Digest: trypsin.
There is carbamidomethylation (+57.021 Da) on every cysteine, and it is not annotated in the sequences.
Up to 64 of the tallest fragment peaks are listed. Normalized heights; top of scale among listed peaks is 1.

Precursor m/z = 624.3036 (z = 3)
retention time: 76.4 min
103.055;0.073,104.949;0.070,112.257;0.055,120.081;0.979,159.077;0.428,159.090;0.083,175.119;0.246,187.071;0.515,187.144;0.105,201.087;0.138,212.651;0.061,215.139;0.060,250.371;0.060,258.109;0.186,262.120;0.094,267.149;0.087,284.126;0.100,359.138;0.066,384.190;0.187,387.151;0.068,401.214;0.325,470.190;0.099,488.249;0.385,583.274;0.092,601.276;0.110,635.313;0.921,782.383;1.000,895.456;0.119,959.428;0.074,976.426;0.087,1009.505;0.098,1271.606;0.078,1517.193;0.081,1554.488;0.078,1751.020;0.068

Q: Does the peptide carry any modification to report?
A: Modifications to report: none.

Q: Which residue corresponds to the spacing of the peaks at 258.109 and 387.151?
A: Gap: 129.042 | Match: glutamate (E) | Residue mass: 129.043

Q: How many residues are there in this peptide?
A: The peptide has 16 residues.

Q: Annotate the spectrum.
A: 175.12 (y1 +R) | 401.21 (y3 +PE) | 488.25 (y4 +S) | 635.31 (y5 +F) | 782.38 (y6 +F) | 895.46 (y7 +L) | 1009.51 (y8 +N) | 187.07 (b2 +DA) | 258.11 (b3 +A) | 387.15 (b4 +E) | 601.28 (b6 +TL) | 976.43 (b9 +FNN) | 384.19 (y3-NH3) | 470.19 (b5-H2O) | 583.27 (b6-H2O) | 959.43 (b9-NH3) | 159.08 (a2) | 187.14 (int. TL-CO) | 201.09 (int. AE) | 215.14 (int. TL) | 262.12 (int. FN) | 120.08 (imm(F))

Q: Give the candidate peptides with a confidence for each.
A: DAAETLFNNLFFSPER, almost certain, 99%